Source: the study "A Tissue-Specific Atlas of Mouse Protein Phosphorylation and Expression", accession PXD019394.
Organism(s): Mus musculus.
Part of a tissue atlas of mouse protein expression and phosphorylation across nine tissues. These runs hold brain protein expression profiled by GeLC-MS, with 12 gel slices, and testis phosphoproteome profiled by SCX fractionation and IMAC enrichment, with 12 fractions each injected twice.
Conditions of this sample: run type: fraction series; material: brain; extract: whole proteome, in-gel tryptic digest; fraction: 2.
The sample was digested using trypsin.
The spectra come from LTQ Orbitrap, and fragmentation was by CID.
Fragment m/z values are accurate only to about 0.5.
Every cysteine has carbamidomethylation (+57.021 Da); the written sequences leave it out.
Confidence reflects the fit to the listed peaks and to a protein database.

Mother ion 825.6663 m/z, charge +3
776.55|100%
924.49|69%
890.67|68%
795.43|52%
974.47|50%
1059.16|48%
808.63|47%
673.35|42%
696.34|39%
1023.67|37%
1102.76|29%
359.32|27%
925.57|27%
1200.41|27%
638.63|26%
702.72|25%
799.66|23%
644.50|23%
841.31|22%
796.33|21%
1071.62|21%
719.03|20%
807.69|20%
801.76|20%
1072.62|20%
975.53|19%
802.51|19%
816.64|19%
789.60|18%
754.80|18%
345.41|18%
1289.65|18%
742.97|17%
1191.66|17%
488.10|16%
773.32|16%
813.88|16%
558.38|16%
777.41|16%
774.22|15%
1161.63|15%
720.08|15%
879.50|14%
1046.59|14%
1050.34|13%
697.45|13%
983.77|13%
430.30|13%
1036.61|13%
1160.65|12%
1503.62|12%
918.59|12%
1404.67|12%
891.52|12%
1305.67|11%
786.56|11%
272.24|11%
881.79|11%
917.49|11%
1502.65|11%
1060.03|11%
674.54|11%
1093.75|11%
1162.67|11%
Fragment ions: 272.24 y2 +PR; 359.32 y3 +S; 430.30 y4 +A; 558.38 y6 +GA; 673.35 y7 +D; 802.51 y8 +E; 974.47 y10 +N[+0.9840]G; 1160.65 y12 +GE; 638.63 y13^2+ +D; 1404.67 y14 +E; 702.72 y14^2+; 776.55 y15^2+ +F; 890.67 y17^2+ +VE; 983.77 y19^2+ +GE; 696.34 b6; 795.43 b7 +V; 924.49 b8 +E; 1071.62 b9 +F; 808.63 b14^2+; 1023.67 b19^2+; 1059.16 b20^2+ +A; 1102.76 b21^2+ +S; 674.54 y7 isotope; 697.45 b6 isotope; 796.33 b7 isotope; 925.57 b8 isotope; 975.53 y10 isotope
Candidate: AYM[+15.9949]QGEVEFEDGEN[+0.9840]GEDGAASPR
How sure: very likely, 95%
PTMs: oxidation on M3 and deamidation on N14; Chemical formula: C101H147N27O44S; Theoretical neutral mass: 2473.9816 Da; Precursor mass error: -1.8 ppm; Bond coverage: 15 of 22; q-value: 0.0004; Protein: Inositol 1,4,5-trisphosphate-gated calcium channel ITPR1 (Itpr1, P11881); Organism: Mus musculus